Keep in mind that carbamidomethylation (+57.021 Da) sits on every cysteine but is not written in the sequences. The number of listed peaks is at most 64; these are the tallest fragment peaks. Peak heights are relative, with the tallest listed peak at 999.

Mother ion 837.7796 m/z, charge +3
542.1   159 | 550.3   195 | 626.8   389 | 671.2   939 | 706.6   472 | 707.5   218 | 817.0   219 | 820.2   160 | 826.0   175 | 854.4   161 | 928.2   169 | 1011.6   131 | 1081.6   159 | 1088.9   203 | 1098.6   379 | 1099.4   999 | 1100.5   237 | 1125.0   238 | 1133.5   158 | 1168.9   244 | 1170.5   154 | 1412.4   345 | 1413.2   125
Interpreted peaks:
y12	1099.4
y12++	550.3
y13	1170.5
b5	542.1
b9	928.2
b15	1412.4
b15++	706.6
b25++	1133.5
b26++	1168.9
y20-H2O++	854.4
b13-H2O++	626.8
b24-H2O++	1088.9
b6 or b14++	671.2
y12 13C	1100.5
b15 13C	1413.2
Match: LLALMEDAAVATAAAPGTNGLATAAAR
Match probability: 0.60
Measured neutral mass: 2510.317 Da

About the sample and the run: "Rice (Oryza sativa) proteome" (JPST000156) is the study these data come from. Derived from Oryza sativa. Tryptic digests of cultured rice cell proteins, optionally fractionated by SCX or IEF; nanoLC-MS/MS on an LTQ Orbitrap hybrid ion trap-orbitrap. The proteins were cleaved with trypsin. The instrument was LTQ Orbitrap. The fragment scans are low resolution (about ±0.5 m/z).